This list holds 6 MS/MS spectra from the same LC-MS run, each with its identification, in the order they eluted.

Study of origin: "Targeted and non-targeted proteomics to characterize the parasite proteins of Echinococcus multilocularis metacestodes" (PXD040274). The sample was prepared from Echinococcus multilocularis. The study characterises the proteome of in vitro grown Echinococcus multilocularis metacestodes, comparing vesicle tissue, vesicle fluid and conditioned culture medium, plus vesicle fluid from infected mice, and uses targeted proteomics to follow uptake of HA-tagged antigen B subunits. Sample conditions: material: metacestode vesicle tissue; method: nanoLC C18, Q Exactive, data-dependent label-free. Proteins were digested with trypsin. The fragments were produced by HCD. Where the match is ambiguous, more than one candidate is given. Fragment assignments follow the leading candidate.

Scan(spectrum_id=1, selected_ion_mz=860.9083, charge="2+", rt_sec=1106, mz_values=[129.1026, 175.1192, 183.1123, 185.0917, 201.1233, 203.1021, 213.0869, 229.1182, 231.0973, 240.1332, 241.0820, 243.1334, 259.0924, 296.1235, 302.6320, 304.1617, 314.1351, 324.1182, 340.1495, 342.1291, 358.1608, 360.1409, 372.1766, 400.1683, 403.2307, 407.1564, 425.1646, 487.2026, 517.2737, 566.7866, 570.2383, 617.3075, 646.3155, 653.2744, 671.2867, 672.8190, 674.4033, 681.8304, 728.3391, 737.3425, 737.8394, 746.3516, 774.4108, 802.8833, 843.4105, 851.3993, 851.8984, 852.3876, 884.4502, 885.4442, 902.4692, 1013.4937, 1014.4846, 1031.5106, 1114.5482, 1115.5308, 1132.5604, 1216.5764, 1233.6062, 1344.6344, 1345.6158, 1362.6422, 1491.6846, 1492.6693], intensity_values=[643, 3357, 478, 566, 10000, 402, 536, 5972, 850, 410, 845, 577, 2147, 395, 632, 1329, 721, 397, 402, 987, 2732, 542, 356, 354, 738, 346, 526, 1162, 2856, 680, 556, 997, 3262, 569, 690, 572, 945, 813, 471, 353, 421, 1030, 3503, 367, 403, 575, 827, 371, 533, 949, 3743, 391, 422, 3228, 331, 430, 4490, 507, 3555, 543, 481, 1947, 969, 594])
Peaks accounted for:
y(1)	175.1192
y(2)	304.1617
y(3)	403.2307
y(4)	517.2737
y(5)	646.3155
y(6)	774.4108
y(7)	902.4692
y(8)	1031.5106
y(9)	1132.5604
y(9)^2	566.7866
y(10)	1233.6062
y(10)^2	617.3075
y(11)	1362.6422
y(11)^2	681.8304
y(12)	1491.6846
y(12)^2	746.3516
b(2)	229.1182
b(3)	358.1608
b(4)	487.2026
y(7)-H2O	884.4502
y(7)-NH3	885.4442
y(8)-H2O	1013.4937
y(8)-NH3	1014.4846
y(9)-H2O	1114.5482
y(9)-NH3	1115.5308
y(10)-NH3	1216.5764
y(11)-H2O	1344.6344
y(11)-NH3	1345.6158
y(11)-H2O^2	672.8190
y(12)-H2O^2	737.3425
y(12)-NH3^2	737.8394
b(3)-H2O	340.1495
b(5)-H2O	570.2383
b(6)-H2O	671.2867
a(2)	201.1233
parent-H2O^2	851.3993
parent-NH3^2	851.8984
int(TT-H2O)	185.0917
int(TT)	203.1021
int(ET-H2O)	213.0869
int(ET)	231.0973
int(EE-H2O)	241.0820
int(LE)	243.1334
int(EE)	259.0924
int(EET-H2O)	342.1291
int(EET)	360.1409
int(LEE)	372.1766
Candidates: {"DLEETTEQKENVER isolated at M+1": "confident"}

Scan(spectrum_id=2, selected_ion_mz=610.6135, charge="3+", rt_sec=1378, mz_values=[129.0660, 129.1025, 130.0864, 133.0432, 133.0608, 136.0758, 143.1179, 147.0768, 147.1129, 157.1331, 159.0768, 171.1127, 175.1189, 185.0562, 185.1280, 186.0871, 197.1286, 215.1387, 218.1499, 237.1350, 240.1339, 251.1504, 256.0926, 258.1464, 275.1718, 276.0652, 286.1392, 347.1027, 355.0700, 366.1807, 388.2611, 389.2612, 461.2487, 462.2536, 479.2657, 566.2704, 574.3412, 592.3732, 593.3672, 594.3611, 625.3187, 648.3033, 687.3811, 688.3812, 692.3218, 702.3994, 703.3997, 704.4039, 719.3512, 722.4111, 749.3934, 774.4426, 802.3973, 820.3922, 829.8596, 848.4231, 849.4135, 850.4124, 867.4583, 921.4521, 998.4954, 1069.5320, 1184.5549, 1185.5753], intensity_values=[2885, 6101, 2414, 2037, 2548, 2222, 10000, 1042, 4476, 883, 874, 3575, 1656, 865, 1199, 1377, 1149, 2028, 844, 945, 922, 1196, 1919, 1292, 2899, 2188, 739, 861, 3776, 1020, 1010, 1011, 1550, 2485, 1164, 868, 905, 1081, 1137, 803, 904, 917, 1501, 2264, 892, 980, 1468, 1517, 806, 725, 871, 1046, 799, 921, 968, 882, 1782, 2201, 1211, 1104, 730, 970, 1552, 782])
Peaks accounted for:
y(1)	147.1129
y(4)	462.2536
y(5)	625.3187
y(7)	867.4583
y(8)	998.4954
y(9)	1069.5320
y(10)	1184.5549
y(14)^2	829.8596
b(2)	171.1127
b(3)	286.1392
y(1)-H2O	129.1025
y(1)-NH3	130.0864
y(11)-NH3^2	648.3033
a(2)	143.1179
a(3)	258.1464
int(DC[+57.0215]A)	347.1027
imm. C(cam)	133.0432
imm. Y	136.0758
Candidates: {"AVDC[+57.0215]AQDAMNKYSVEK isolated at M+1": "confident"}

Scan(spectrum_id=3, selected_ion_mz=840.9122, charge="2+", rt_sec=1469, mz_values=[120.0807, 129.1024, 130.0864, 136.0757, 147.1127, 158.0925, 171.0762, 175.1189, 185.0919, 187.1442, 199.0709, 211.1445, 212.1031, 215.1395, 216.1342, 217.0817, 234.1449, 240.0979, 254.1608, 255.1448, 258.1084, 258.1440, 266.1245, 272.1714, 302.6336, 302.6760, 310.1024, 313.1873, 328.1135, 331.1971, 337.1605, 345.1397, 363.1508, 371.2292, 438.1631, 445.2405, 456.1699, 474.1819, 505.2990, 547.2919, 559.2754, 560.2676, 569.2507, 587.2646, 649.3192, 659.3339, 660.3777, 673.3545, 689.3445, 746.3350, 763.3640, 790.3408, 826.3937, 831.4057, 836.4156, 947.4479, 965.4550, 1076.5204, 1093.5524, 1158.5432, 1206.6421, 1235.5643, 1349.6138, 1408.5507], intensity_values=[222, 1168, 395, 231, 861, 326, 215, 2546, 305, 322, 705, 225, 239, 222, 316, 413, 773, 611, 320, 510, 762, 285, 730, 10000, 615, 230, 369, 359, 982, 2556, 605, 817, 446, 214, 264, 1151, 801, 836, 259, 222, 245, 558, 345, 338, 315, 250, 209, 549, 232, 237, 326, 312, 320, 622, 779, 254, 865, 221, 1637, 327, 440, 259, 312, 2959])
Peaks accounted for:
y(1)	147.1127
y(2)	234.1449
y(3)	331.1971
y(4)	445.2405
y(5)	560.2676
y(6)	673.3545
y(7)	836.4156
y(8)	965.4550
y(9)	1093.5524
y(10)	1206.6421
b(2)	217.0817
b(4)	474.1819
b(5)	587.2646
b(11)	1349.6138
y(1)-H2O	129.1024
y(1)-NH3	130.0864
y(2)-H2O	216.1342
y(3)-H2O	313.1873
y(8)-H2O	947.4479
y(9)-NH3	1076.5204
y(11)-NH3^2	659.3339
b(2)-H2O	199.0709
b(3)-H2O	328.1135
b(4)-H2O	456.1699
b(5)-H2O	569.2507
b(7)-H2O	826.3937
a(5)	559.2754
parent-H2O^2	831.4057
int(SEQ)	345.1397
int(IKE)	371.2292
imm. Y	136.0757
Candidates: {"ESEQIKEYLDNPSK isolated at M+1": "confident"}

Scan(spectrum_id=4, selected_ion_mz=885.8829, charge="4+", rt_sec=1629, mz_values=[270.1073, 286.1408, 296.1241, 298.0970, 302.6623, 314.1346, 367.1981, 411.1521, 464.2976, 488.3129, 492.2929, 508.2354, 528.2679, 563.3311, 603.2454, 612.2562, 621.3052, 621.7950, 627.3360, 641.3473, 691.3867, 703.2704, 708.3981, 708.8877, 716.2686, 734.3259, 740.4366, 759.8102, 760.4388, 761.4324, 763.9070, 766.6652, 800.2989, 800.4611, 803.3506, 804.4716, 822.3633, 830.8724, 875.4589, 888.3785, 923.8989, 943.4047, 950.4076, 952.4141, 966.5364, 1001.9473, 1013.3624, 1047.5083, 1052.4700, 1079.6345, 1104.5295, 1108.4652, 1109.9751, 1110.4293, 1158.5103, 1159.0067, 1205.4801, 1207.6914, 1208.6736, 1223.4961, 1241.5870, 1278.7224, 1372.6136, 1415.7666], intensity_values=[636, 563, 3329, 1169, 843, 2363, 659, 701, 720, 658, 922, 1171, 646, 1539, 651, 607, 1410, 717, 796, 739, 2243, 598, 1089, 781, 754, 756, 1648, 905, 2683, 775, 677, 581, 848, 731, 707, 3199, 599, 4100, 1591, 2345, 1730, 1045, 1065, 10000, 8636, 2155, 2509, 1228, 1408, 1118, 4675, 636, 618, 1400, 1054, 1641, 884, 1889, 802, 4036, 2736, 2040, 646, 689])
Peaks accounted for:
y(4)	488.3129
y(7)	760.4388
y(8)	875.4589
y(10)	1047.5083
y(11)	1104.5295
y(12)	1241.5870
y(12)^2	621.3052
y(13)	1372.6136
y(17)^2	830.8724
y(18)^2	888.3785
y(19)^2	923.8989
y(20)^2	952.4141
y(21)^2	1001.9473
y(22)^2	1052.4700
y(23)^2	1109.9751
y(24)^2	1158.5103
b(4)	508.2354
b(6)	734.3259
b(8)	950.4076
b(10)	1108.4652
b(11)	1223.4961
b(11)^2	612.2562
y(17)-NH3^2	822.3633
y(20)-H2O^2	943.4047
b(7)-H2O	803.3506
b(11)-H2O	1205.4801
b(11)-H2O^2	603.2454
b(14)-H2O^2	759.8102
int(PES-H2O)	296.1241
int(HC[+57.0215])	298.0970
int(PES)	314.1346
y(24)^2+i	1159.0067
Candidates: {"LPHC[+57.0215]PESEGTDPDTVGADGGSSMHGGDDGTNSLLR isolated at M+2": "confident"}

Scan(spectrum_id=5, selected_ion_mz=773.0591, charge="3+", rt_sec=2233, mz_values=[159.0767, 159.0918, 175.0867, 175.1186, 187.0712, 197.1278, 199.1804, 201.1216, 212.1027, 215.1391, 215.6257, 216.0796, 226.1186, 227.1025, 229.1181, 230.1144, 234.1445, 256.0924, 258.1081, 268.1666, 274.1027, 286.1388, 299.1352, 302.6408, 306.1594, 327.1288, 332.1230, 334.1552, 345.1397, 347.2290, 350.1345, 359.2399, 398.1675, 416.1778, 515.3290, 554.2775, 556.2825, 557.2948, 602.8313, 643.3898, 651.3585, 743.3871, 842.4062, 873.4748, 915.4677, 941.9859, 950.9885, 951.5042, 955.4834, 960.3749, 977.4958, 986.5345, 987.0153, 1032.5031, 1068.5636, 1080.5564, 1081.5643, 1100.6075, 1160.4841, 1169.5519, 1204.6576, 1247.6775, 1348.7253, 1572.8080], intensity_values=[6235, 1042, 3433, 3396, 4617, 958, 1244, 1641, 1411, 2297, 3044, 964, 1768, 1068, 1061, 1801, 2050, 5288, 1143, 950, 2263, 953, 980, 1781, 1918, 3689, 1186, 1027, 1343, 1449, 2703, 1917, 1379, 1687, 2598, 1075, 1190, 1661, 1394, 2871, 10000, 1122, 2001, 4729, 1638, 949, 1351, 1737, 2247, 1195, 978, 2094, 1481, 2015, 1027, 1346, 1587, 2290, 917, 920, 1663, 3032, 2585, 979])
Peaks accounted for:
y(1)	175.1186
y(3)	359.2399
y(5)	515.3290
y(6)	643.3898
y(8)	873.4748
y(10)	1100.6075
y(11)	1247.6775
y(12)	1348.7253
y(13)^2	743.3871
y(14)	1572.8080
y(17)^2	915.4677
y(18)^2	950.9885
b(2)	187.0712
b(3)	274.1027
b(4)	345.1397
b(5)	416.1778
y(18)-H2O^2	941.9859
y(19)-H2O^2	977.4958
b(3)-H2O	256.0924
b(4)-H2O	327.1288
b(5)-H2O	398.1675
a(2)	159.0767
int(LT-H2O)	197.1278
int(ASA-H2O)	212.1027
int(LT)	215.1391
int(ASA)	230.1144
int(EQ)	258.1081
Candidates: {"DASAAASVASHTFNLTEQGVALR isolated at M+1": "confident"}

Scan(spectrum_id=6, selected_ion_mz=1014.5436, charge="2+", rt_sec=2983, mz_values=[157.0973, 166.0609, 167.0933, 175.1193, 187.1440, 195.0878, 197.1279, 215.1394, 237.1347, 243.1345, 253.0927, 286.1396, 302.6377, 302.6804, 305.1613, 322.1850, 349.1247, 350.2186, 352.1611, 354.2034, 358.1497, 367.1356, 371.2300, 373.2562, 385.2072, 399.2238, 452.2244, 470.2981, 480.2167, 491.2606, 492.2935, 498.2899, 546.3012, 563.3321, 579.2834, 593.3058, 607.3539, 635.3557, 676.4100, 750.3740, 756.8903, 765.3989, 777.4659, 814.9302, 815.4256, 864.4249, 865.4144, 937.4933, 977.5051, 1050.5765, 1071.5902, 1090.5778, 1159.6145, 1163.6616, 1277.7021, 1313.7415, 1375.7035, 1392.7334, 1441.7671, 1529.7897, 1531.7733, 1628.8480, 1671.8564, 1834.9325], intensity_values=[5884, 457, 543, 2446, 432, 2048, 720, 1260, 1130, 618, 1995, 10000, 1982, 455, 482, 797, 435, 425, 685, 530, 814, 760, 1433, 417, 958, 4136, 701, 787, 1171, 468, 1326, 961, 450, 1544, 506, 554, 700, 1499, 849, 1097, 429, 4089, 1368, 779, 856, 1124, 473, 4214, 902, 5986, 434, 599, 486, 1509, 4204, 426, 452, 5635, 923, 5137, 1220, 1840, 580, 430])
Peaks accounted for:
y(1)	175.1193
y(2)	322.1850
y(4)	492.2935
y(5)	563.3321
y(6)	676.4100
y(7)	777.4659
y(8)	937.4933
y(9)	1050.5765
y(10)	1163.6616
y(11)	1277.7021
y(12)	1392.7334
y(13)	1529.7897
y(13)^2	765.3989
y(14)	1628.8480
y(14)^2	814.9302
b(2)	157.0973
b(3)	286.1396
b(4)	399.2238
b(5)	498.2899
b(6)	635.3557
b(7)	750.3740
b(8)	864.4249
b(9)	977.5051
b(10)	1090.5778
y(2)-NH3	305.1613
y(5)-NH3	546.3012
y(12)-NH3	1375.7035
y(13)-NH3^2	756.8903
b(17)-H2O	1834.9325
a(4)	371.2300
a(5)	470.2981
a(6)	607.3539
int(TI-CO)	187.1440
int(TI-H2O)	197.1279
int(TI)	215.1394
int(VH)	237.1347
int(EI)	243.1345
int(HD)	253.0927
int(IVH)	350.2186
int(VHD)	352.1611
int(HDN)	367.1356
int(HDNI)	480.2167
y(14)^2+i	815.4256
Candidates: {"GVEIVHDNIIC[+57.0215]TIAGLFR isolated at M+1": "confident"}